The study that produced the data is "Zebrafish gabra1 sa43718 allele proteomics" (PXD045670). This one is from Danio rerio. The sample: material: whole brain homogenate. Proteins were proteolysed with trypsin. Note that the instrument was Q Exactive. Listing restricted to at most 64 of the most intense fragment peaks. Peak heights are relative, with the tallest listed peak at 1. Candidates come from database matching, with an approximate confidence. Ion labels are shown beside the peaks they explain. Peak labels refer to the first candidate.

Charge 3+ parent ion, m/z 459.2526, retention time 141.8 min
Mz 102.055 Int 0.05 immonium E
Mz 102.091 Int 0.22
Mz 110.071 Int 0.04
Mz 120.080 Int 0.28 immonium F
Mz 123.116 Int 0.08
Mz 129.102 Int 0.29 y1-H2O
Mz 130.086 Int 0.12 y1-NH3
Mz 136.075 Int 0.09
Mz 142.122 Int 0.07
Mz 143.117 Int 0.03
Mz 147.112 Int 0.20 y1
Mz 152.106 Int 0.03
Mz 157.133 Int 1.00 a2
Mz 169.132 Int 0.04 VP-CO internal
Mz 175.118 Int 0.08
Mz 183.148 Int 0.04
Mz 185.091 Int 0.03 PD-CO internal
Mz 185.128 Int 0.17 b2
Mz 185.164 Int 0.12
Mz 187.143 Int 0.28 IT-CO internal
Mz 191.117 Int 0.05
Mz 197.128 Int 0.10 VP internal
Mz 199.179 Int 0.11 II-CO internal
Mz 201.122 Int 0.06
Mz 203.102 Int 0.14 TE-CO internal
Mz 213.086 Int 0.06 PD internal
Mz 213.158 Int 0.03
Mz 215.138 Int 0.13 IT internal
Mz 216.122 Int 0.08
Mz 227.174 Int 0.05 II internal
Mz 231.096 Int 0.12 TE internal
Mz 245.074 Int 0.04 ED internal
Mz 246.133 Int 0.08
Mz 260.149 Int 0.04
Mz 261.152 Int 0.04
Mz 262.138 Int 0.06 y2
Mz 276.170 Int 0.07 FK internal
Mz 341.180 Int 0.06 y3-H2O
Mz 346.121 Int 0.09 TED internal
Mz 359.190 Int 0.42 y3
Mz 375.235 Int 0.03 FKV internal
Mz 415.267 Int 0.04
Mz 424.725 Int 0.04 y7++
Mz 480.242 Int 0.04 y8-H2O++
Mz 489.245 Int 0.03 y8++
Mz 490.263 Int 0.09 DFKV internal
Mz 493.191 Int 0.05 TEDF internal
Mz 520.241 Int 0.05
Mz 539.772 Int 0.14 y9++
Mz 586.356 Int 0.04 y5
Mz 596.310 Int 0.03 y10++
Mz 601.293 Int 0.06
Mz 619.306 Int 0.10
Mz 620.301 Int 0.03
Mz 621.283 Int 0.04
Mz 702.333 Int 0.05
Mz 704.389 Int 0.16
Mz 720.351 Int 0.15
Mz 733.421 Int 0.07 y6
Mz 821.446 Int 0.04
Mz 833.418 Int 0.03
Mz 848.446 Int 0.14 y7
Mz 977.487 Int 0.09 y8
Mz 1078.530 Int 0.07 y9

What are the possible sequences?
AIITEDFKVPDK (99%)

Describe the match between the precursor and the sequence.
Compared with the calculated m/z (459.2538), the error amounts to -2.5 ppm.

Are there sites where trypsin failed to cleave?
1, located after K8.

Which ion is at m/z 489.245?
m/z 489.245 is identified as y8++, representing the last 8 residues (EDFKVPDK), charge 2+.

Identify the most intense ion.
The peak at m/z 157.133 is a2: the first 2 residues (AI), charge 1+, minus CO.